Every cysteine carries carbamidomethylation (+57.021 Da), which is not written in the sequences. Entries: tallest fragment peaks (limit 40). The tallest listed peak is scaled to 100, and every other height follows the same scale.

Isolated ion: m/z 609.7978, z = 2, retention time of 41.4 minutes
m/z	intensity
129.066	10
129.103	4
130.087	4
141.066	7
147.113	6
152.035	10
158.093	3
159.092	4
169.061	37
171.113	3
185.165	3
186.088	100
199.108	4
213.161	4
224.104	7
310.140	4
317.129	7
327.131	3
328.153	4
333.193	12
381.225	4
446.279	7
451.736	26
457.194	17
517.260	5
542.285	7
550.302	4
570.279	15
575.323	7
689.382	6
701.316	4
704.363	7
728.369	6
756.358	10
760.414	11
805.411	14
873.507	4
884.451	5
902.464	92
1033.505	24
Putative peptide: GQMPTEELWK
Confidence in the match: firm
Elemental formula: C54H83N13O17S
Theoretical neutral mass: 1217.5751 Da
Explained intensity: 83%
Protein match: Insulin-like peptide INSL5 (INSL5, Q9Y5Q6)
Residues: 96-105
Protein's organism: Homo sapiens
Precursor neutral mass: 1217.581 Da
Order not shown by the fragments: G1-Q2
Assignments: 129.103 = y1-H2O, 130.087 = y1-NH3, 147.113 = y1, 158.093 = a2, 159.092 = immonium W, 169.061 = b2-NH3, 171.113 = int(PT-CO), 186.088 = b2, 199.108 = int(PT), 310.140 = int(PTE-H2O), 317.129 = b3, 328.153 = int(PTE), 333.193 = y2, 446.279 = y3, 451.736 = y7++, 457.194 = int(PTEE), 517.260 = y8++, 570.279 = int(PTEEL), 575.323 = y4, 704.363 = y5, 756.358 = int(PTEELW), 805.411 = y6, 884.451 = y7-H2O, 902.464 = y7, 1033.505 = y8

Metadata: Sampled organism(s): Homo sapiens. The method of fragmentation was HCD.